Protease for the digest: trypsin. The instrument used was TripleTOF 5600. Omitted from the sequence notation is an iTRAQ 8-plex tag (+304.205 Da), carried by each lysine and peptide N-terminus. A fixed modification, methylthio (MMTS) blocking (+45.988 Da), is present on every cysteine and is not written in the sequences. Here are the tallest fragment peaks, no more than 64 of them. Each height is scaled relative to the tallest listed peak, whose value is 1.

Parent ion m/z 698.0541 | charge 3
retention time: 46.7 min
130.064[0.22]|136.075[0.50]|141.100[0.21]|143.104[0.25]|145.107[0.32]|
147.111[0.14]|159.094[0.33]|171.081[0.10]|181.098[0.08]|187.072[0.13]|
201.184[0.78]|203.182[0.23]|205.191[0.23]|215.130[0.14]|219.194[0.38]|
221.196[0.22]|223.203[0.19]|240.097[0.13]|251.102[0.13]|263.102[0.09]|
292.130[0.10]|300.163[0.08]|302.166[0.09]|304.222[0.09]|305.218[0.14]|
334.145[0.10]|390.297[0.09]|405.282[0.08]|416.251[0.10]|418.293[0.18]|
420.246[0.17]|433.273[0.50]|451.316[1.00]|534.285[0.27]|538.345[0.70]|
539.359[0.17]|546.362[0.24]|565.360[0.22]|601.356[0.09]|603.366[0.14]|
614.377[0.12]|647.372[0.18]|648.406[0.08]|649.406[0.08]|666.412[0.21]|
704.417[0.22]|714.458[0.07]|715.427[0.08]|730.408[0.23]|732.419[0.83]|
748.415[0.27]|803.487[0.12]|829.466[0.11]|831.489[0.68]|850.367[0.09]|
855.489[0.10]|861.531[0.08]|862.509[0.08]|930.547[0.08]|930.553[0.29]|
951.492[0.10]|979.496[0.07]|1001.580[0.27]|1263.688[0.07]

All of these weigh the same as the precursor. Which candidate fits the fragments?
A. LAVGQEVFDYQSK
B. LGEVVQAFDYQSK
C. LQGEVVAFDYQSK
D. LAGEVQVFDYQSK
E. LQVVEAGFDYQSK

(C)

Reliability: 99%
Peak identities:
136.075  immonium Y
390.297  a1
418.293  b1
451.316  y1
538.345  y2
546.362  b2
603.366  b3
648.406  y3-H2O
666.412  y3
704.417  a4
732.419  b4
803.487  a5
829.466  y4
831.489  b5
930.553  b6
1001.580  b7
1263.688  b9